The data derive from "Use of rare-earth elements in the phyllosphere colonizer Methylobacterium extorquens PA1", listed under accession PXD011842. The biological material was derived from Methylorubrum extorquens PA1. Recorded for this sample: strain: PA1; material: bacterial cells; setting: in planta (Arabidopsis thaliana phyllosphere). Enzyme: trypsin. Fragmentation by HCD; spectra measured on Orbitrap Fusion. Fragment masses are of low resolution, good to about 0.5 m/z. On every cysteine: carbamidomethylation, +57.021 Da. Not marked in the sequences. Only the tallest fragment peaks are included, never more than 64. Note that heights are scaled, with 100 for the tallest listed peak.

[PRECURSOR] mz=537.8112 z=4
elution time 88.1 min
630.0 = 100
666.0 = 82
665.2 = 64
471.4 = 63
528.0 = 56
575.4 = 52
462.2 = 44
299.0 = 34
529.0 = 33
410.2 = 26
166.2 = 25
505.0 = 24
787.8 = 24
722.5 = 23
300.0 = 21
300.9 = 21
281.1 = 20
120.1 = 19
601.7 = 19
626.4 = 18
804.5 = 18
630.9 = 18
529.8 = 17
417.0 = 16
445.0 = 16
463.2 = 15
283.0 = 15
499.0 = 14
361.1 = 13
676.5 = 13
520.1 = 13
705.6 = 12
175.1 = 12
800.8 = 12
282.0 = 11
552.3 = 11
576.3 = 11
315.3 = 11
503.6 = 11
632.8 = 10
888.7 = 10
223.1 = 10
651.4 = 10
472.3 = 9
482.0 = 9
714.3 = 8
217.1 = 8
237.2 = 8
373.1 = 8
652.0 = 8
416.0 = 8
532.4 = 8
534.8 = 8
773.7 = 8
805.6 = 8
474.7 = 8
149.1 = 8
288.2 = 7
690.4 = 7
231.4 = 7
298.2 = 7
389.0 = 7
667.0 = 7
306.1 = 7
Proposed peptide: RGVPPVVVHLFGAPFITWR [99%]
Modified residues: none; Precursor error: +0.0 ppm; Bonds covered: 10 of 18
Peaks accounted for:
y1: 175.1
y2: 361.1
y3: 462.2
y4: 575.4
y4²⁺: 288.2
b4: 410.2
b8: 804.5
b9²⁺: 471.4
b10²⁺: 528.0
b11²⁺: 601.7
b12²⁺: 630.0
y12²⁺ or y5: 722.5
immonium F: 120.1
y3+i: 463.2
y4+i: 576.3
b8+i: 805.6